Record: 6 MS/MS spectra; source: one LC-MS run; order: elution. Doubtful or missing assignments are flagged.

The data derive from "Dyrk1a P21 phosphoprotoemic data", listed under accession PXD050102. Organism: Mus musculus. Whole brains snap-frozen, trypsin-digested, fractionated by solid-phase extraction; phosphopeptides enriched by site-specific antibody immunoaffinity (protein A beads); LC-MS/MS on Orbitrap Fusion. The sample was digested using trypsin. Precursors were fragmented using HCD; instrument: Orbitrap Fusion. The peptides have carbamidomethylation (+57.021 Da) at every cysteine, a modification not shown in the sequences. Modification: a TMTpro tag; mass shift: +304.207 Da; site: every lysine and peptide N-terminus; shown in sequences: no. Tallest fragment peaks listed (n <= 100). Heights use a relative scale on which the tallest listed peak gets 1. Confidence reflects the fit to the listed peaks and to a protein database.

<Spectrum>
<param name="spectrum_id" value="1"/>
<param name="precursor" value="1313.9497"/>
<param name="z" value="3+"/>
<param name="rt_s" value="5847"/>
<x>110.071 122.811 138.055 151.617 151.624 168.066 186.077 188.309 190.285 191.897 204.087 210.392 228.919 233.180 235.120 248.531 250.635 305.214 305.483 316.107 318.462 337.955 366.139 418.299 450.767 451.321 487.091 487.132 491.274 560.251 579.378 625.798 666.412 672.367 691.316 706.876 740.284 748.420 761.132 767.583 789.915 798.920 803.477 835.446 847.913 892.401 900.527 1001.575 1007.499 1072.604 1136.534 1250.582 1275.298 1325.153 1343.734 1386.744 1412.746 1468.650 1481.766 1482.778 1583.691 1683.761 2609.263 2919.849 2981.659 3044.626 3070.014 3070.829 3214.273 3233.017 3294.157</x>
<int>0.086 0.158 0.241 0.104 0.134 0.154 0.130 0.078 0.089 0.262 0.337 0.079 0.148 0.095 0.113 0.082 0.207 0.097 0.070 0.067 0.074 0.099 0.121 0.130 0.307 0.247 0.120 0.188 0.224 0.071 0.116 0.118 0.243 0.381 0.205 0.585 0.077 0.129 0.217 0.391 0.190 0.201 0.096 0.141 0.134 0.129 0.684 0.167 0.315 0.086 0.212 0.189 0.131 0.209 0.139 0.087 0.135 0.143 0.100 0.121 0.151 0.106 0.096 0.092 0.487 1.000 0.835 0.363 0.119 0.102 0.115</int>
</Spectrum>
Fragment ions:
110.071 → imm(H)
305.214 → cleaved tag
418.299 → b1
450.767 → y5 2+
451.321 → y1
579.378 → y2
666.412 → y3
672.367 → y10 2+
706.876 → y11-H3PO4 2+
748.420 → b4
798.920 → y13-H3PO4 2+
803.477 → y4
835.446 → b5
847.913 → y13 2+
900.527 → y5
1001.575 → y6
1007.499 → b7
1072.604 → y7
1136.534 → b8
1250.582 → b9
1343.734 → y10
1412.746 → y11-H3PO4
1468.650 → b11
1583.691 → b12
Candidates, best first:
#1 LSENSGDENMSDVTFDSLPSS(+79.97)PSSATPHSQK | 98%
Mods: phosphorylation on S21
Bonds covered: 17 of 30
Species: Mus musculus
Measured neutral mass: 3938.827 Da

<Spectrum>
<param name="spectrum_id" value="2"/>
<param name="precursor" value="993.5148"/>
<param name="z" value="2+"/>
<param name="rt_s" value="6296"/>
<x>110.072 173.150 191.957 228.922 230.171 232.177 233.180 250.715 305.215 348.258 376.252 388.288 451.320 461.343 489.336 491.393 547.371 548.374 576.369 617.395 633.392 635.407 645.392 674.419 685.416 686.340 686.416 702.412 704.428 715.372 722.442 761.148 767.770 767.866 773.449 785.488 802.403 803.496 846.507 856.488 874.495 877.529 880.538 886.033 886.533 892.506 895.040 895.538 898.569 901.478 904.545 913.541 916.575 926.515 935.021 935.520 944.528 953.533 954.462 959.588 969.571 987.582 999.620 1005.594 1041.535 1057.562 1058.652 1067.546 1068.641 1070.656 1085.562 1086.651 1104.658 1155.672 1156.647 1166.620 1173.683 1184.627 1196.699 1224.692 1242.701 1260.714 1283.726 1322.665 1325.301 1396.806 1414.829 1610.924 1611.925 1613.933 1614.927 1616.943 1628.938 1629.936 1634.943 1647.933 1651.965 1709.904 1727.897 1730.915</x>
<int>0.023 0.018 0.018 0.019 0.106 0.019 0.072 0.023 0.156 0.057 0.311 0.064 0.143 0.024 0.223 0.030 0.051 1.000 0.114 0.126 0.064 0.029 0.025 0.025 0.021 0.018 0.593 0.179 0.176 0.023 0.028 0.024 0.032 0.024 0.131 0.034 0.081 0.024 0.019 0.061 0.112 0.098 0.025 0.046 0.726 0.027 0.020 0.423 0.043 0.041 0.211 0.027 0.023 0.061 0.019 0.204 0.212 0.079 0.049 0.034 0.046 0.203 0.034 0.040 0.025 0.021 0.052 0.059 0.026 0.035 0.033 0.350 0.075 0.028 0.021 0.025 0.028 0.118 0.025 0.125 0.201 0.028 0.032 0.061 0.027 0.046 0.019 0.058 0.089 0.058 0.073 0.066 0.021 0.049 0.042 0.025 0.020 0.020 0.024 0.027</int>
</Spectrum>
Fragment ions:
305.215 → cleaved tag
348.258 → a1
376.252 → b1
451.320 → y1
461.343 → a2
489.336 → b2
548.374 → y2
576.369 → b3
617.395 → y3-H3PO4
633.392 → b4
702.412 → b5-H3PO4
704.428 → y4-H3PO4
715.372 → y3
773.449 → b6-H3PO4
802.403 → y4
803.496 → y5-H3PO4
874.495 → b7-H3PO4
901.478 → y5
916.575 → y6-H3PO4
944.528 → prec-H3PO4 2+
954.462 → b7-H2O
987.582 → b8-H3PO4
1057.562 → a8
1067.546 → b8-H2O
1085.562 → b8
1086.651 → b9-H3PO4
1166.620 → b9-H2O
1173.683 → b10-H3PO4
1184.627 → b9
Candidates, best first:
#1 ALSGS(+79.97)ATLVSS(+79.97)PK | 98%
Mods: phosphorylation on S5 and phosphorylation on S11
Bonds covered: 9 of 12
Species: Mus musculus
Measured neutral mass: 1985.015 Da

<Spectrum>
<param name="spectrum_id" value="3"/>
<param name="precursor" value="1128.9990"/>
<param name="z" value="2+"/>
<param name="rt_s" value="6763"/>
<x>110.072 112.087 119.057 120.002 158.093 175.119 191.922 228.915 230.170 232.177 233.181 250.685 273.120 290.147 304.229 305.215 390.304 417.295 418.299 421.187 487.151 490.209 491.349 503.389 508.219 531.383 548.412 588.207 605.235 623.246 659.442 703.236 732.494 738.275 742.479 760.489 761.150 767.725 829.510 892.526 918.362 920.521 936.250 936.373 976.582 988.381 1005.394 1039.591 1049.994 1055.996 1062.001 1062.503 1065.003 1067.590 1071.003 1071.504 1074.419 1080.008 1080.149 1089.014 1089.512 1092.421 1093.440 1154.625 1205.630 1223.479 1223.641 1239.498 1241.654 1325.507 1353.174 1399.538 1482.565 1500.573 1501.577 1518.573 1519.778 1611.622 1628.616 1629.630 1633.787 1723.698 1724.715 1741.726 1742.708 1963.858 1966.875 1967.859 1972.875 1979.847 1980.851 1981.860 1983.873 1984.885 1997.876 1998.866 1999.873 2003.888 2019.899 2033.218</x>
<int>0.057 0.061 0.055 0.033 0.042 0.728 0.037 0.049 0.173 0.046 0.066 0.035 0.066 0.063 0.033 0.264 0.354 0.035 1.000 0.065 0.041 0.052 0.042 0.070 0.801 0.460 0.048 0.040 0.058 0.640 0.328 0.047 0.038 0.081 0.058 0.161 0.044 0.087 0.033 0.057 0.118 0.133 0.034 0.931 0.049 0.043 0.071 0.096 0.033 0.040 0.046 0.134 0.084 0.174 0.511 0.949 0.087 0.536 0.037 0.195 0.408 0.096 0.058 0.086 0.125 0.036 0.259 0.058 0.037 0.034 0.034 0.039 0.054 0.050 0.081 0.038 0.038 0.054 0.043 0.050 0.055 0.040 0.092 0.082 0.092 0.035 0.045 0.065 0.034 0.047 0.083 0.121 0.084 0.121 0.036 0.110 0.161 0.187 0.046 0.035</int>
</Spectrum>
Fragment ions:
112.087 → imm(R-NH3)
158.093 → y1-NH3
175.119 → y1
273.120 → y2-NH3
290.147 → y2
305.215 → cleaved tag
390.304 → a1
418.299 → b1
421.187 → y3
490.209 → y4-H2O
503.389 → a2
508.219 → y4
531.383 → b2
605.235 → y5-H2O
623.246 → y5
659.442 → b3
732.494 → a4
738.275 → y6
742.479 → b4-H2O
760.489 → b4
892.526 → a5
918.362 → y8-H2O
920.521 → b5
936.373 → y8
1005.394 → y9-H3PO4
1039.591 → a6
1067.590 → b6
1080.008 → prec-H3PO4 2+
1092.421 → y10-H3PO4
1154.625 → b7
1223.641 → b8-H3PO4
1239.498 → y11-H3PO4
1399.538 → y12-H3PO4
1500.573 → y13-H3PO4
1501.577 → y13-H3PO4 isotope
1741.726 → y15-H3PO4
1967.859 → b14
1984.885 → b15-H3PO4
Candidates, best first:
#1 LLQTCFSS(+79.97)PTDDSMDR | 98%
Mods: phosphorylation on S8
Bonds covered: 14 of 15
Species: Mus musculus
Measured neutral mass: 2255.983 Da

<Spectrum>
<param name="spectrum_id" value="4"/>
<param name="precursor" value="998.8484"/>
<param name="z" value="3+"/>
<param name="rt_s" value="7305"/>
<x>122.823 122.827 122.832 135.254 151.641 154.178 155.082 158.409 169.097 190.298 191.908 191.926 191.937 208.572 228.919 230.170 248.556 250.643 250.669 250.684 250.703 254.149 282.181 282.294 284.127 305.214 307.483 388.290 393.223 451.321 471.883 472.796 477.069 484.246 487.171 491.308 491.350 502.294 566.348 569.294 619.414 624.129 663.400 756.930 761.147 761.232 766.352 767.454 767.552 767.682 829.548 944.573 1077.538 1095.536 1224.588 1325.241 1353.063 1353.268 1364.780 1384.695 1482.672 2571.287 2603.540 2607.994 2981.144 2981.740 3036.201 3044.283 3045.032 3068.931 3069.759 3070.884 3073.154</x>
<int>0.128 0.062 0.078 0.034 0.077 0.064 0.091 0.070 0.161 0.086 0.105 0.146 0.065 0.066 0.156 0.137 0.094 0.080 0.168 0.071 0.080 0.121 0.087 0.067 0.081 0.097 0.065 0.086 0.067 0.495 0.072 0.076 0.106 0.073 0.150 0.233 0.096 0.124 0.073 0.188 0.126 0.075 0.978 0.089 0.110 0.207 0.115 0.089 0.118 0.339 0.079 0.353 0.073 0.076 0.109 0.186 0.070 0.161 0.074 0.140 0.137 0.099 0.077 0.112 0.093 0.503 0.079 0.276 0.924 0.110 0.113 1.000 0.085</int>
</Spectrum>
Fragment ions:
254.149 → internal PGV
282.181 → internal PAL
284.127 → internal EPG
305.214 → cleaved tag
451.321 → y1
472.796 → y6 2+
502.294 → b2-H3PO4
566.348 → y2
569.294 → internal PGVLSD
663.400 → y3
756.930 → y12 2+
766.352 → b4-H2O
944.573 → y6
1077.538 → b7-H2O
1095.536 → b7
1224.588 → b8
1384.695 → b10-H3PO4
1482.672 → b10
Candidates, best first:
#1 QS(+79.97)PSPTLEEEPGVLSDPALPDK | 80%
#2 QSPS(+79.97)PTLEEEPGVLSDPALPDK | 5%
Species: Mus musculus
Measured neutral mass: 2993.523 Da

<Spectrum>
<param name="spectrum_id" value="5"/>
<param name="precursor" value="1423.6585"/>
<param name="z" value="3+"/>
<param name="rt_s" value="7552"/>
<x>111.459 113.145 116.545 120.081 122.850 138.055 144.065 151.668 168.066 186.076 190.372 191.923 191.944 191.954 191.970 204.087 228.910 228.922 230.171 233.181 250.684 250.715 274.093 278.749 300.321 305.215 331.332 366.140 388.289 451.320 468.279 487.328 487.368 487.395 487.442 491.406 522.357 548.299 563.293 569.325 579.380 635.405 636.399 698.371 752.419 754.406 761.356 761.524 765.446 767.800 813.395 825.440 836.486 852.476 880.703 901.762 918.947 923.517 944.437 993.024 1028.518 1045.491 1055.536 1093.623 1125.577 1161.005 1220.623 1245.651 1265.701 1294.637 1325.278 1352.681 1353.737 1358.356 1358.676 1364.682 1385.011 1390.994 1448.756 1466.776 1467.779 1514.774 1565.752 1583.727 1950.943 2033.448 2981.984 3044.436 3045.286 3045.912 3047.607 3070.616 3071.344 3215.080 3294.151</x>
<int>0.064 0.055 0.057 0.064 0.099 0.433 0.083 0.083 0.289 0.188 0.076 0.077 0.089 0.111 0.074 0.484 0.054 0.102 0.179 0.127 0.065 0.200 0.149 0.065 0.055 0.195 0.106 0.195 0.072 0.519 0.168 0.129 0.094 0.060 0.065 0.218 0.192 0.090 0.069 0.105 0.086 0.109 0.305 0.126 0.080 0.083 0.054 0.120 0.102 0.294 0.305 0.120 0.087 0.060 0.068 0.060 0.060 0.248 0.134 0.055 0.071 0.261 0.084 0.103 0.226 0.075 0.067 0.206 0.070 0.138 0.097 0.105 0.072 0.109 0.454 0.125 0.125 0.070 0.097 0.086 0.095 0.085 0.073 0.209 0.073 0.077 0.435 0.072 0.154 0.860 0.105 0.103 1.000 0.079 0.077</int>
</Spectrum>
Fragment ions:
305.215 → cleaved tag
451.320 → y1
468.279 → b1
522.357 → y2
569.325 → b2
579.380 → y3
636.399 → y4
698.371 → b3
765.446 → y5
813.395 → b4
836.486 → y6
918.947 → b13-H3PO4 2+
923.517 → y7
944.437 → b5
1045.491 → b6
1093.623 → y9
1161.005 → b17-H3PO4 2+
1245.651 → y23-H3PO4 2+
1265.701 → y11
1294.637 → y23 2+
1390.994 → prec-H3PO4 3+
1448.756 → y13-H2O
1466.776 → y13
1467.779 → y13 isotope
1583.727 → b11-H3PO4
Candidates, best first:
#1 YTEDMTPTEQT(+79.97)PRGS(+79.97)MESLALSNATGLSAEGGAK | 65%
#2 YTEDMTPTEQT(+79.97)PRGSMES(+79.97)LALSNATGLSAEGGAK | 20%
#3 YTEDMTPTEQT(+79.97)PRGSMESLALS(+79.97)NATGLSAEGGAK | 5%
#4 YTEDMTPT(+79.97)EQTPRGS(+79.97)MESLALSNATGLSAEGGAK | 5%
Species: Mus musculus
Measured neutral mass: 4267.954 Da

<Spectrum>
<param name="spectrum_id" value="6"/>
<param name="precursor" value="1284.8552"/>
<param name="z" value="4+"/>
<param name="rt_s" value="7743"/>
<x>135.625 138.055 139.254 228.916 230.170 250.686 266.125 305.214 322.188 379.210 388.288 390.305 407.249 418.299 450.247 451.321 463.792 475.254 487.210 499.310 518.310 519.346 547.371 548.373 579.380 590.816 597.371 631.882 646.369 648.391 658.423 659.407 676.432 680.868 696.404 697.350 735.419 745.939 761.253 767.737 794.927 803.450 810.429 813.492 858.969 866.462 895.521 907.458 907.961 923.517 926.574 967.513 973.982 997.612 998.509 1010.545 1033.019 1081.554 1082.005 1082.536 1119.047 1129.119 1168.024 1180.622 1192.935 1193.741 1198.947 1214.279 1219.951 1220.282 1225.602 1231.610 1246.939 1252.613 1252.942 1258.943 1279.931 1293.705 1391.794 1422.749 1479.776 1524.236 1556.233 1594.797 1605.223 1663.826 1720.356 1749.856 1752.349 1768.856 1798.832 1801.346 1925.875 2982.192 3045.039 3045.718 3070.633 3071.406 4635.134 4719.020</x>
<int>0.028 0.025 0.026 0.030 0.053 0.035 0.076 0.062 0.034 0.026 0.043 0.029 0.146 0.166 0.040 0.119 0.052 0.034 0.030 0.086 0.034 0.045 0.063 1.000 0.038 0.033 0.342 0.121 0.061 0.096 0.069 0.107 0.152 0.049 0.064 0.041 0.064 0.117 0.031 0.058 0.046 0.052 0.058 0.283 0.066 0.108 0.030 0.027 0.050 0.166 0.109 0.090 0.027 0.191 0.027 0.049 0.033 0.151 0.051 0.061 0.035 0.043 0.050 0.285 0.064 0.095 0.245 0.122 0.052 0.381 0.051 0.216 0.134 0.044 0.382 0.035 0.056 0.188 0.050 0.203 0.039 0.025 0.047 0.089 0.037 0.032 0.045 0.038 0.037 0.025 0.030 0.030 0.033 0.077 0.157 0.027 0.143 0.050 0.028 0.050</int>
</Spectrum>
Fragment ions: nothing assigned
Candidates, best first: unassigned
Measured neutral mass: 5135.392 Da